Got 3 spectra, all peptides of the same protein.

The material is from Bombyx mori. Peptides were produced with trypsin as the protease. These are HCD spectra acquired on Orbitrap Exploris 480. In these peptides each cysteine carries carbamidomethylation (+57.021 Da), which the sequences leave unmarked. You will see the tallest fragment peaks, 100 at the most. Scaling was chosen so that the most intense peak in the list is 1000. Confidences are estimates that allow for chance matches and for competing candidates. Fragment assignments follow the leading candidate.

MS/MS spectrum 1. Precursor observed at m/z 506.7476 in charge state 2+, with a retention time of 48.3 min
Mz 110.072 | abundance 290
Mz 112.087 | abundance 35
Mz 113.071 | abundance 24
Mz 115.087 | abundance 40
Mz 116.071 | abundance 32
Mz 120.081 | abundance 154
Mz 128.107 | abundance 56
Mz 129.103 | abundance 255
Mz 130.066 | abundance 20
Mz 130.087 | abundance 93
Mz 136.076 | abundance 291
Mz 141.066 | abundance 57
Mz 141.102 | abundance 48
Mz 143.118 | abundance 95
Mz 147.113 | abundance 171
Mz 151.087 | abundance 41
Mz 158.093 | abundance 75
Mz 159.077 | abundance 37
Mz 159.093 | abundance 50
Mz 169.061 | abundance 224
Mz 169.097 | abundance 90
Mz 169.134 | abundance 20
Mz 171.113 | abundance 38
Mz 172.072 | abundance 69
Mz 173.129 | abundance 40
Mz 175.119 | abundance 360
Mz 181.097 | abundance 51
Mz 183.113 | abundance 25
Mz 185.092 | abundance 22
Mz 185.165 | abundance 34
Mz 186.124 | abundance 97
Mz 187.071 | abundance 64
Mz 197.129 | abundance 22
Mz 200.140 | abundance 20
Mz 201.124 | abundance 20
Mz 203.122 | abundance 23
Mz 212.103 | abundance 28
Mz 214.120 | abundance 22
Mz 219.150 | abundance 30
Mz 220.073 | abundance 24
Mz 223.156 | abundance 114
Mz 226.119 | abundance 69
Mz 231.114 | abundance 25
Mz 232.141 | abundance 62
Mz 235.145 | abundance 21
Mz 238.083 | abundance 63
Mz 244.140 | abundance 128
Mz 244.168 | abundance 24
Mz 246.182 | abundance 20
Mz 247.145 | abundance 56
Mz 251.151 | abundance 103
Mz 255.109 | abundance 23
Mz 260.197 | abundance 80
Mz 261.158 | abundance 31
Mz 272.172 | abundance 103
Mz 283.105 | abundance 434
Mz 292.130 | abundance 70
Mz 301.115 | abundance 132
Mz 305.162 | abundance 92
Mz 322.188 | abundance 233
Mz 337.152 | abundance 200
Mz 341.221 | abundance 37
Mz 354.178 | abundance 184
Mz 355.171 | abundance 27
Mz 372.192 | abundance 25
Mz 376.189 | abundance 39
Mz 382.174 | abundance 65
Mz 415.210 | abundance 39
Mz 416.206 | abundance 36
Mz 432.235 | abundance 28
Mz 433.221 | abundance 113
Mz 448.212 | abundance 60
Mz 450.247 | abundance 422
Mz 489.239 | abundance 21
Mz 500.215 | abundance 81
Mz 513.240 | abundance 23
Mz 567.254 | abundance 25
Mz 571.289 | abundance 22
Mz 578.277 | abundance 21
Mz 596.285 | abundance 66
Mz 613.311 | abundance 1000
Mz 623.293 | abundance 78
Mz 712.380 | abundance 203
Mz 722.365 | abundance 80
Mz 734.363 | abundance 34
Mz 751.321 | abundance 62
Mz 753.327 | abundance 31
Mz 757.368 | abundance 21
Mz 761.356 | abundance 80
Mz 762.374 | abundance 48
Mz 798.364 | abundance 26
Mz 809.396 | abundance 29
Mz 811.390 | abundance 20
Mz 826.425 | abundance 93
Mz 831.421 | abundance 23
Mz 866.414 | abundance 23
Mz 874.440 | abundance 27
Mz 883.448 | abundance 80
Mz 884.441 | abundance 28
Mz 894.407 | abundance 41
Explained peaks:
175.119	y1
322.188	y2
450.247	y3
613.311	y4
712.380	y5
826.425	y6
883.448	y7
187.071	b2
301.115	b3
158.093	y1-NH3
305.162	y2-NH3
432.235	y3-H2O
433.221	y3-NH3
596.285	y4-NH3
809.396	y6-NH3
866.414	y7-NH3
169.061	b2-H2O
283.105	b3-H2O
382.174	b4-H2O
159.077	a2
172.072	int(GN)
186.124	int(NV-CO)
214.120	int(NV)
292.130	int(YQ)
112.087	imm(R-NH3)
120.081	imm(F)
136.076	imm(Y)
Proposed peptide: EGNVYQFR
Conf.: 0.99
Other contenders: none found

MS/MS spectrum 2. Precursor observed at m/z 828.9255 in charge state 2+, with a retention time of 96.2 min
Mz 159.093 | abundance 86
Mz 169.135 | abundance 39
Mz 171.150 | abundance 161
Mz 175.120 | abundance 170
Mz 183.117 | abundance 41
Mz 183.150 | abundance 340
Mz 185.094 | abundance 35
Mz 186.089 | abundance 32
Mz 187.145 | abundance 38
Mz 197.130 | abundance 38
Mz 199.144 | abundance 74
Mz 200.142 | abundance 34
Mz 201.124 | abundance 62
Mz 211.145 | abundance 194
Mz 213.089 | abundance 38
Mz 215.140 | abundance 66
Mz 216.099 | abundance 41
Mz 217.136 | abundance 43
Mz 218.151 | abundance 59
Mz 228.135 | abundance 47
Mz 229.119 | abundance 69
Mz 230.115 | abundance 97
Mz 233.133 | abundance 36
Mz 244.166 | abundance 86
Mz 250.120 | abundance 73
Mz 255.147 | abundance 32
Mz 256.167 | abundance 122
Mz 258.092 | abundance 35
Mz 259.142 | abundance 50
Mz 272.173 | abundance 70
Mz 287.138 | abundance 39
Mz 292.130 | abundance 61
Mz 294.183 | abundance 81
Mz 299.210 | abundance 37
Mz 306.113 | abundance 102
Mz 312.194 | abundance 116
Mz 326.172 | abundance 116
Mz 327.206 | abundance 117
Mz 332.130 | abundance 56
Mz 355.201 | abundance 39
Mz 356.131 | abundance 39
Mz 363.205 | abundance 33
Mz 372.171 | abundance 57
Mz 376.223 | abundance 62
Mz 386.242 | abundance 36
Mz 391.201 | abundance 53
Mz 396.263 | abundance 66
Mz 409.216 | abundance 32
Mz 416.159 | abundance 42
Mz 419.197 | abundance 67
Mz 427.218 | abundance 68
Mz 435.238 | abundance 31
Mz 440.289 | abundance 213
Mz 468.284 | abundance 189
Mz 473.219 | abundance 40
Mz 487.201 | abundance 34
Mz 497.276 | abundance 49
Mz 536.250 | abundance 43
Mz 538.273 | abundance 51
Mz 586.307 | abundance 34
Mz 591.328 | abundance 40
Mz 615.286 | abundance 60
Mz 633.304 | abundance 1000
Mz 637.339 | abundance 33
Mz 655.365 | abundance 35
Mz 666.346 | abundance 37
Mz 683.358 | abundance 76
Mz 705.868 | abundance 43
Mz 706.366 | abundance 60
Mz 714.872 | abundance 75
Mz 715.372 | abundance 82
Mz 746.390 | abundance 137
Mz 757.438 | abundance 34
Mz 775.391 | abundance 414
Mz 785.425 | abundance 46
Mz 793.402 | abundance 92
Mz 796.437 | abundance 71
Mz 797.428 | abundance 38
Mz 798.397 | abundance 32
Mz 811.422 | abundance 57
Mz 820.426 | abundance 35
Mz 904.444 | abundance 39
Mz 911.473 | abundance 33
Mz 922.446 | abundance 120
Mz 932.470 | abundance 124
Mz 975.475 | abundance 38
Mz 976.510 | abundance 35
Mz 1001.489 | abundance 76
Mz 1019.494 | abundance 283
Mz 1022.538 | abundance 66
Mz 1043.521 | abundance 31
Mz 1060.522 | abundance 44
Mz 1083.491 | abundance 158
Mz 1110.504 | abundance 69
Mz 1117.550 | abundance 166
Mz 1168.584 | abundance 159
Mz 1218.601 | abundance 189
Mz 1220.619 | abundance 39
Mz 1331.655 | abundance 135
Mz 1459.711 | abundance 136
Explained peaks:
218.151	y2
376.223	y4
536.250	y5
633.304	y6
746.390	y7
932.470	y8
1060.522	y9
1117.550	y10
1218.601	y11
666.346	y12^2
714.872	y13^2
229.119	b2
326.172	b3
911.473	b8
200.142	y2-H2O
705.868	y13-H2O^2
201.124	a2
230.115	int(GTA)
287.138	int(TGQ)
294.183	int(PLT-H2O)
312.194	int(PLT)
372.171	int(GQW)
416.159	int(PCGT)
427.218	int(DPLT)
473.219	int(TGQW)
487.201	int(PCGTA)
497.276	int(PLTGQ)
683.358	int(PLTGQW)
159.093	imm(W)
706.366	y13-H2O^2 13C
715.372	y13^2 13C
Proposed peptide: LDPLTGQWIPCGTAK
Conf.: 0.99
Other contenders: none found

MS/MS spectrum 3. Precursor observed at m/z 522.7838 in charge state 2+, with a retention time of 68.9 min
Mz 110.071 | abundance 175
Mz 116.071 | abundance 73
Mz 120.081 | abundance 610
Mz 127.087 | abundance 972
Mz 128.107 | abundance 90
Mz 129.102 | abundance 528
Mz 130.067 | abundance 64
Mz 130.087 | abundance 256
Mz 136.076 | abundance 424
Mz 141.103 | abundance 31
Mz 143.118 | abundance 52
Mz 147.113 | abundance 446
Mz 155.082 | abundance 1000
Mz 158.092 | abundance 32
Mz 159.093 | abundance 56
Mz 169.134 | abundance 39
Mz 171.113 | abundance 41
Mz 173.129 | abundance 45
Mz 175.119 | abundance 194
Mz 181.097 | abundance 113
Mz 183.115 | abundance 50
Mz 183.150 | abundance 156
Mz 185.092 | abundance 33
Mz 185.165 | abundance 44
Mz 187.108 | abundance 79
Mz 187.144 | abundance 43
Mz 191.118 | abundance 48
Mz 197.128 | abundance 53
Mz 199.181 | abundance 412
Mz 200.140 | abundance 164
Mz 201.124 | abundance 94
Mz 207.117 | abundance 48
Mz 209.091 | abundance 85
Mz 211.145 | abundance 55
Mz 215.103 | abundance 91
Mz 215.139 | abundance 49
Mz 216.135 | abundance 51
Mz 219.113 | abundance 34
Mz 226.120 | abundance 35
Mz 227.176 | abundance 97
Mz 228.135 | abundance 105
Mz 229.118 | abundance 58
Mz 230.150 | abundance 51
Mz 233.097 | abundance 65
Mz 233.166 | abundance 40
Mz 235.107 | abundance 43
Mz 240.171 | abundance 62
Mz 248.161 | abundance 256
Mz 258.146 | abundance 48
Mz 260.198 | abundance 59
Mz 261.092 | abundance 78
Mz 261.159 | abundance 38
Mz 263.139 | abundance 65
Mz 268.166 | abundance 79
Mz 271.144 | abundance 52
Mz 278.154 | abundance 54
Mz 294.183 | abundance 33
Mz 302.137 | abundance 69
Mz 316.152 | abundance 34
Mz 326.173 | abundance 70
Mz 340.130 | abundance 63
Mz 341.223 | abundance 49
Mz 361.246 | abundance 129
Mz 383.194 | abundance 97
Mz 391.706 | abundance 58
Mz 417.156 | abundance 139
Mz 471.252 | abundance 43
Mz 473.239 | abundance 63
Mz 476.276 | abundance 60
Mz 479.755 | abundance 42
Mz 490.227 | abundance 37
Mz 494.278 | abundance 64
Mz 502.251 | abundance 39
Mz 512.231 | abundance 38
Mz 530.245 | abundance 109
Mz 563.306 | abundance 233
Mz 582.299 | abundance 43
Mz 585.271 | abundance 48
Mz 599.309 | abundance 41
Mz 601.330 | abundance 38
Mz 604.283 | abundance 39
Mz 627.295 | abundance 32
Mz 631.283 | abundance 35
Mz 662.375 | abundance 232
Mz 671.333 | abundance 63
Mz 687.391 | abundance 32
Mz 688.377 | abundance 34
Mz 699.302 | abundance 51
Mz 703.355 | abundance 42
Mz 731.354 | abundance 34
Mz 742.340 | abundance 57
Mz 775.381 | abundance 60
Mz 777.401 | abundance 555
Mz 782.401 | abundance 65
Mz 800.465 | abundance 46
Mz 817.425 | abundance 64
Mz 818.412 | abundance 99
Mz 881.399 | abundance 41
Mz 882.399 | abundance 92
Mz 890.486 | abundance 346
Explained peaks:
147.113	y1
248.161	y2
361.246	y3
476.276	y4
563.306	y5
662.375	y6
777.401	y7
890.486	y8
494.278	y9^2
155.082	b2
268.166	b3
383.194	b4
129.102	y1-H2O
130.087	y1-NH3
230.150	y2-H2O
127.087	a2
240.171	a3
183.150	int(PL-CO)
187.108	int(VS)
187.144	int(IT-CO)
197.128	int(IT-H2O)
201.124	int(LD-CO)
211.145	int(PL)
215.103	int(DV)
215.139	int(IT)
229.118	int(LD)
302.137	int(DVS)
316.152	int(SDI)
326.173	int(PLD)
Proposed peptide: GPLDVSDITK
Conf.: 0.99
Other contenders: none found

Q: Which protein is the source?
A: Hemolin (A0A8R2M820).